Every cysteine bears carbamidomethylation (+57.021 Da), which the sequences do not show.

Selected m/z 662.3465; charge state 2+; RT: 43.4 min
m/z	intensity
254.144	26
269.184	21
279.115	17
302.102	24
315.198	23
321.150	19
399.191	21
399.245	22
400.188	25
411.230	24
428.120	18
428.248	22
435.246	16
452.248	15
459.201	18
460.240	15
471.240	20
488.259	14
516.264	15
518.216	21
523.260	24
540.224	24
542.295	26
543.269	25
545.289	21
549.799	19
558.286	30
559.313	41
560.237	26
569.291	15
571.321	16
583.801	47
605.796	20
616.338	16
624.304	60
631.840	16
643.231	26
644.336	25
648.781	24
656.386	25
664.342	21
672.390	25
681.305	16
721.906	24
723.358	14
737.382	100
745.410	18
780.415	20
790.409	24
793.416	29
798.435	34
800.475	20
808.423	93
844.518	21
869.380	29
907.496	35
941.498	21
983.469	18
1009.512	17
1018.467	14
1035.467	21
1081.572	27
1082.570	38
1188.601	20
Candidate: LESSVAITTM(+15.99)GAK
Est. probability: 99%
Other possibilities: n/a
Formula: C55H98N14O21S
Calculated monoisotopic mass: 1322.6752 Da
Precursor mass error: +2.5 ppm
Explained intensity: 27%
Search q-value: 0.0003
Protein match: Outer membrane receptor proteins, mostly Fe transport (SAMN05444388_101690, A0A1M5H4G5)
Taxon: Flavobacterium johnsoniae
Fragment assignments:
254.144	26	?
269.184	21	?
279.115	17	?
302.102	24	?
315.198	23	?
321.150	19	?
399.191	21	b4-18
399.245	22	?
400.188	25	?
411.230	24	?
428.120	18	?
428.248	22	?
435.246	16	?
452.248	15	?
459.201	18	?
460.240	15	?
471.240	20	?
488.259	14	?
516.264	15	b5
518.216	21	?
523.260	24	y5
540.224	24	?
542.295	26	?
543.269	25	?
545.289	21	?
549.799	19	?
558.286	30	?
559.313	41	?
560.237	26	?
569.291	15	b6-18
571.321	16	?
583.801	47	?
605.796	20	y12^2
616.338	16	?
624.304	60	y6
631.840	16	?
643.231	26	?
644.336	25	?
648.781	24	?
656.386	25	?
664.342	21	?
672.390	25	?
681.305	16	?
721.906	24	?
723.358	14	?
737.382	100	y7
745.410	18	?
780.415	20	?
790.409	24	y8-18
793.416	29	?
798.435	34	?
800.475	20	?
808.423	93	y8
844.518	21	?
869.380	29	?
907.496	35	y9
941.498	21	?
983.469	18	?
1009.512	17	?
1018.467	14	?
1035.467	21	?
1081.572	27	y11
1082.570	38	?
1188.601	20	?

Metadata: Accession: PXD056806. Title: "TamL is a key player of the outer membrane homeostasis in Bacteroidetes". In terms of species, the sample is from Flavobacterium johnsoniae. Recorded for this sample: medium: CYE medium. Enzyme used for proteolysis: trypsin. Acquired on timsTOF Pro.